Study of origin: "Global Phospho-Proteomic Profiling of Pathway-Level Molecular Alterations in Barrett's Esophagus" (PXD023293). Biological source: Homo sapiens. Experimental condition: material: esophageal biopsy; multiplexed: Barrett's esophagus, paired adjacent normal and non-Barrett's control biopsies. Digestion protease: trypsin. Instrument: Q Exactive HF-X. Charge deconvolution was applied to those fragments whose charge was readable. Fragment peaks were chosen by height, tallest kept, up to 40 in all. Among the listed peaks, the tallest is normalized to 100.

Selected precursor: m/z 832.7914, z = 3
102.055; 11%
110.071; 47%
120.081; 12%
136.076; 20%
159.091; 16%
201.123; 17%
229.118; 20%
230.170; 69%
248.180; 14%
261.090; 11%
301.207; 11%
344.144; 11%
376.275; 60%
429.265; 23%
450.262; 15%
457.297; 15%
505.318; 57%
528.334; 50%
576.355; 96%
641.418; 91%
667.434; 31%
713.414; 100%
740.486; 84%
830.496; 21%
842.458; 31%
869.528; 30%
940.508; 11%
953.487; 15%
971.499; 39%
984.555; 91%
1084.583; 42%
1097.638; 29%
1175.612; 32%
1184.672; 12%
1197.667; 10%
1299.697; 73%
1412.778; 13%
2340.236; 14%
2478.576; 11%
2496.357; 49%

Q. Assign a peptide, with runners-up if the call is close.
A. [TMT6plex]-AQVLVEDISDILEEHAEK[TMT6plex] (0.99)

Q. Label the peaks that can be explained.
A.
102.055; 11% imm(E)
110.071; 47% imm(H)
120.081; 12% n/a
136.076; 20% n/a
159.091; 16% n/a
201.123; 17% internal IS
229.118; 20% internal VE
230.170; 69% whole tag
248.180; 14% n/a
261.090; 11% n/a
301.207; 11% b1
344.144; 11% internal VED
376.275; 60% y1
429.265; 23% b2
450.262; 15% n/a
457.297; 15% n/a
505.318; 57% y2
528.334; 50% b3
576.355; 96% y3
641.418; 91% b4
667.434; 31% n/a
713.414; 100% y4
740.486; 84% b5
830.496; 21% n/a
842.458; 31% y5
869.528; 30% b6
940.508; 11% n/a
953.487; 15% y6-H2O
971.499; 39% y6
984.555; 91% b7
1084.583; 42% y7
1097.638; 29% b8
1175.612; 32% n/a
1184.672; 12% b9
1197.667; 10% y8
1299.697; 73% b10
1412.778; 13% b11
2340.236; 14% n/a
2478.576; 11% n/a
2496.357; 49% prec

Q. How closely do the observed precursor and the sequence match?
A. m/z (calc) = 832.7914; error = 0.0 ppm.

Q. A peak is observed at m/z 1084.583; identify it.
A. Peak m/z 1084.583 -> y7: the last 7 residues (LEEHAEK), charge 1+.